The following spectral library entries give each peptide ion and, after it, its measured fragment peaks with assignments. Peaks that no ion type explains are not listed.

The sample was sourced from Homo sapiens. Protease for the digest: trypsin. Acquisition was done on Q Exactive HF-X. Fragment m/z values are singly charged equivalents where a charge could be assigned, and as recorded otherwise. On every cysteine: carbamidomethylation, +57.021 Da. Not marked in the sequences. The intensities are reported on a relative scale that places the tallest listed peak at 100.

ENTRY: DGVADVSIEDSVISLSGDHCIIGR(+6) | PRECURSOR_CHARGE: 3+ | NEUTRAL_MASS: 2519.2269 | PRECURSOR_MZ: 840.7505
• 201.12 — 5 (internal-SI)
• 215.14 — 4 (internal-IE-CO)
• 238.16 — 11 (y(2))
• 243.13 — 5 (internal-IE)
• 244.13 — 13 (a(3))
• 272.12 — 41 (b(3))
• 284.12 — 5 (internal-DVS-H2O)
• 286.14 — 7 (internal-VAD)
• 302.13 — 4 (internal-DVS)
• 343.16 — 10 (b(4))
• 351.25 — 8 (y(3))
• 358.16 — 3 (internal-IED)
• 373.17 — 4 (internal-ADVS)
• 440.18 — 8 (b(5)-H2O)
• 445.19 — 6 (internal-SIED)
• 458.19 — 16 (b(5))
• 529.26 — 5 (a(6))
• 557.26 — 5 (b(6))
• 624.36 — 6 (y(5))
• 761.42 — 24 (y(6))
• 876.45 — 4 (y(7))
• 933.47 — 22 (y(8))
• 1020.50 — 59 (y(9))
• 1133.58 — 29 (y(10))
• 1202.60 — 6 (y(11)-H2O)
• 1220.62 — 100 (y(11))
• 1333.70 — 76 (y(12))
• 1432.77 — 14 (y(13))
• 1519.80 — 25 (y(14))
• 1634.83 — 26 (y(15))
• 1745.86 — 7 (y(16)-H2O)
• 1763.87 — 33 (y(16))
• 1876.95 — 21 (y(17))
• 1945.98 — 6 (y(18)-H2O)
• 1963.98 — 59 (y(18))
• 2063.05 — 21 (y(19))
• 2160.08 — 4 (y(20)-H2O)
• 2178.08 — 22 (y(20))
• 2231.10 — 4 (y(21)-H2O)
• 2249.12 — 32 (y(21))
Chance of being right: 99%